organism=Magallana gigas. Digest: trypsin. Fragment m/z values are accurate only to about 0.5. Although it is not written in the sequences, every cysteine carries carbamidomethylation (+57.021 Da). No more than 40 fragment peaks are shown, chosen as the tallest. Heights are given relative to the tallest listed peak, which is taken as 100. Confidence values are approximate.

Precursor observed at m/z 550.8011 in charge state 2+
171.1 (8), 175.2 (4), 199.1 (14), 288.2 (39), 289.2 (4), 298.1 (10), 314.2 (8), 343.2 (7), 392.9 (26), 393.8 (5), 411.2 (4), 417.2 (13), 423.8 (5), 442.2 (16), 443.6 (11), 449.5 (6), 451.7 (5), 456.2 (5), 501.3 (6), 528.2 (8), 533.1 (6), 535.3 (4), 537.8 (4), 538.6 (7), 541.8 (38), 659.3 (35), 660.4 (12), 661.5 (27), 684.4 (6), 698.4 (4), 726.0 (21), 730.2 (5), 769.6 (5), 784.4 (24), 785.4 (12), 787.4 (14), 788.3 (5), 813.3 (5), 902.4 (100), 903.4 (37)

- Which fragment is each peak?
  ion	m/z
a2+	171.1
y1+	175.2
b2+	199.1
y2+	288.2
b3+	314.2
a4+	343.2
y3+	417.2
b5+	442.2
y8++	451.7
y9++	501.3
y4-H2O+	528.2
precursor-H2O++	541.8
y5+	659.3
y5+ M+1	660.4
b7+	684.4
y7+	787.4
y7+ M+1	788.3
b8+	813.3
y8+	902.4
y8+ M+1	903.4

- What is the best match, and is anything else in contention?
  VVDGALEELR
Confidence: 99%

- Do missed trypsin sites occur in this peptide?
  None present.

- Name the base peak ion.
  The ion at m/z 902.4 is y8+, corresponding to the last 8 residues (DGALEELR), charge 1+.